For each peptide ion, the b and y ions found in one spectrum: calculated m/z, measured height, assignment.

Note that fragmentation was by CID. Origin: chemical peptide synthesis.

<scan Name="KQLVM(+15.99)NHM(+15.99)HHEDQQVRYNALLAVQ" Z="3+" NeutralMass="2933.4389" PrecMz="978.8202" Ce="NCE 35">
<mz>308.678 317.182 370.245 430.266 469.313 507.747 524.301 543.350 576.276 614.387 616.349 644.806 709.327 728.430 730.392 759.407 766.840 823.928 867.451 891.493 892.458 894.899 944.433 1014.486 1022.484 1034.505 1047.595 1103.035 1104.015 1146.663 1151.545 1161.037 1233.574 1253.097 1274.722 1283.108 1288.604 1309.639 1339.650 1345.158 1394.692 1402.780 1403.679 1417.646 1517.807 1532.673 1646.850 1783.909 1920.968</mz>
<intensity>3 19 17 47 15 2 14 19 21 22 14 65 40 4 13 14 274 14 124 535 159 30 60 13 61 25 29 17 43 20 67 48 25 403 44 39 22 652 81 999 810 112 87 10 29 15 18 12 3</intensity>
<ann>"b5++" "y3" "b3" "y4" "b4" "b8++" "y9++" "y5" "b9++" "y6" "b5" "b10++" "b11++" "y7" "b6" "y13++" "b12++" "y14++" "b7" "y8" "y15++" "b14++" "b15++" "b8" "b16++" "y17++" "y9" "y18++" "b17++" "y10" "b9" "b18++" "y20++" "b20++" "y11" "y21++" "b10" "b21++" "y22++" "b22++" "b23++" "y12" "y23++" "b11" "y13" "b12" "y14" "y15" "y16"</ann>
</scan>

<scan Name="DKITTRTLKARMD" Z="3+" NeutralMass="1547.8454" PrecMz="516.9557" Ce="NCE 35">
<mz>179.110 211.097 244.129 246.615 265.085 280.158 310.663 357.213 358.208 367.205 408.732 417.729 421.186 458.261 465.274 492.223 529.322 546.303 559.309 564.840 596.827 620.318 642.891 653.369 708.411 715.410 717.417 733.403 816.457 834.450 929.541 1057.636 1128.674 1192.647</mz>
<intensity>4 3 76 5 6 2 8 95 25 7 12 14 10 26 40 230 33 69 8 11 837 75 14 999 9 16 10 11 9 16 9 1 1 1</intensity>
<ann>"b3++" "y3++" "b2" "y4++" "y2" "b5++" "y5++" "b3" "b6++" "y6++" "b7++" "y7++" "y3" "b4" "b8++" "y4" "b9++" "y9++" "b5" "b10++" "y10++" "y5" "b11++" "y11++" "b12++" "b6" "y12++" "y6" "b7" "y7" "b8" "b9" "b10" "y10"</ann>
</scan>

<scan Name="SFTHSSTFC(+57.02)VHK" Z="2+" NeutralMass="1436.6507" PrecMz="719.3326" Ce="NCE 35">
<mz>235.108 284.172 324.143 336.155 383.240 448.201 473.214 483.229 528.216 543.271 551.759 560.246 602.282 646.280 647.278 690.339 748.326 791.387 878.419 895.394 965.451 1055.425 1102.510 1154.494 1203.557 1291.552</mz>
<intensity>41 137 18 35 68 10 205 47 45 631 677 245 777 628 110 220 60 215 593 368 999 146 235 439 97 157</intensity>
<ann>"b2" "y2" "b6++" "b3" "y3" "b8++" "b4" "y8++" "b9++" "y4" "y9++" "b5" "y10++" "b11++" "b6" "y5" "b7" "y6" "y7" "b8" "y8" "b9" "y9" "b10" "y10" "b11"</ann>
</scan>

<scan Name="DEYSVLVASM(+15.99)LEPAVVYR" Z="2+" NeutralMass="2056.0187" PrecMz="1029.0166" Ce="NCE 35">
<mz>338.182 408.140 437.251 495.172 536.319 547.289 594.241 607.356 626.324 704.409 707.325 732.400 781.934 806.393 825.450 833.452 877.430 906.982 946.536 964.462 971.503 1093.571 1111.498 1180.603 1224.582 1251.640 1350.709 1353.624 1450.677 1463.793 1521.714 1562.861 1620.783 1649.893 1719.851 1882.914</mz>
<intensity>60 7 263 3 29 5 6 19 6 999 44 8 18 62 15 266 89 12 201 88 125 131 63 158 169 185 67 532 10 37 27 2 281 4 99 45</intensity>
<ann>"y2" "b3" "y3" "b4" "y4" "y9++" "b5" "y5" "y11++" "y6" "b6" "y13++" "y14++" "b7" "y15++" "y7" "b8" "y16++" "y8" "b9" "y17++" "y9" "b10" "y10" "b11" "y11" "y12" "b12" "b13" "y13" "b14" "y14" "b15" "y15" "b16" "b17"</ann>
</scan>

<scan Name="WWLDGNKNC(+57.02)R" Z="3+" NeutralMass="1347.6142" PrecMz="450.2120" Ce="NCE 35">
<mz>168.078 175.119 225.100 289.147 335.150 346.169 373.166 374.680 432.193 449.193 450.722 486.250 488.735 577.287 581.775 587.759 601.277 658.298 748.352 772.341 863.379 900.436 976.463</mz>
<intensity>1 6 7 4 15 22 150 243 144 1 1 17 999 10 500 5 314 1 4 3 2 1 1</intensity>
<ann>"y2++" "y1" "y3++" "y4++" "y2" "y5++" "b2" "y6++" "y7++" "y3" "b7++" "b3" "y8++" "y4" "y9++" "b9++" "b4" "b5" "y6" "b6" "y7" "b7" "y8"</ann>
</scan>